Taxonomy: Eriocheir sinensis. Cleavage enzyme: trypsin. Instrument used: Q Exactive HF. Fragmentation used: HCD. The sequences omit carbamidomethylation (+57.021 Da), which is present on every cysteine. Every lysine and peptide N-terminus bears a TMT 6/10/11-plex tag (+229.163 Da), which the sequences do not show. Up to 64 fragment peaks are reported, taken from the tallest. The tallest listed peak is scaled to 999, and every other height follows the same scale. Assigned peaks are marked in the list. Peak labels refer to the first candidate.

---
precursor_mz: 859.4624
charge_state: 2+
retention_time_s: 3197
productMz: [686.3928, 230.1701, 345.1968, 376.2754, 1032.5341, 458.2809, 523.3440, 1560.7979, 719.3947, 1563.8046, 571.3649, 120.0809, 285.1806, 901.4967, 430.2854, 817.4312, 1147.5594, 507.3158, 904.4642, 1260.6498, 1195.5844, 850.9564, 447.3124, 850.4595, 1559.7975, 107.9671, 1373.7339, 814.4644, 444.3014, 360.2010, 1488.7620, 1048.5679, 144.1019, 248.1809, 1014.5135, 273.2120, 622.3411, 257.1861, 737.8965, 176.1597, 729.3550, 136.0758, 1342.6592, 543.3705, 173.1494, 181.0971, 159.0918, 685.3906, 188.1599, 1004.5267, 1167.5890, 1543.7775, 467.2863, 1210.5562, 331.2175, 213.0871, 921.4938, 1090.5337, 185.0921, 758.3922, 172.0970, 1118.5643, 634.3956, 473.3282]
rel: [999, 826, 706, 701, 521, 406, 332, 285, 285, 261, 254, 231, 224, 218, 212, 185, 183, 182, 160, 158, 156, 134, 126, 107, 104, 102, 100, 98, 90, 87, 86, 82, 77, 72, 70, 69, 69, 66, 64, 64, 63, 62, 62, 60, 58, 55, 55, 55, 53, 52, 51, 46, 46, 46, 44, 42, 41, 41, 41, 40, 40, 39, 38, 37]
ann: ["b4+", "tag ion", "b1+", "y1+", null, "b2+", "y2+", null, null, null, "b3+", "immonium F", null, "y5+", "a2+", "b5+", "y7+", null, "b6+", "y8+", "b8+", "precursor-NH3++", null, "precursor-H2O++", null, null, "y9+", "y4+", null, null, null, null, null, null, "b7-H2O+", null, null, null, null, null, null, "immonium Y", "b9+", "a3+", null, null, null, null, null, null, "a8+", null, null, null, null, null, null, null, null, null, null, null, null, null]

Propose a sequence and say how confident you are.
DILDMSQYFK
Assignment confidence: near certain

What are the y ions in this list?
y1, y2, y4, y5, y7, y8 and y9.

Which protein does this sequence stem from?
Carnitine O-acetyltransferase (A0A3S7SHI6), residues 174 to 183.

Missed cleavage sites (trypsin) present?
None.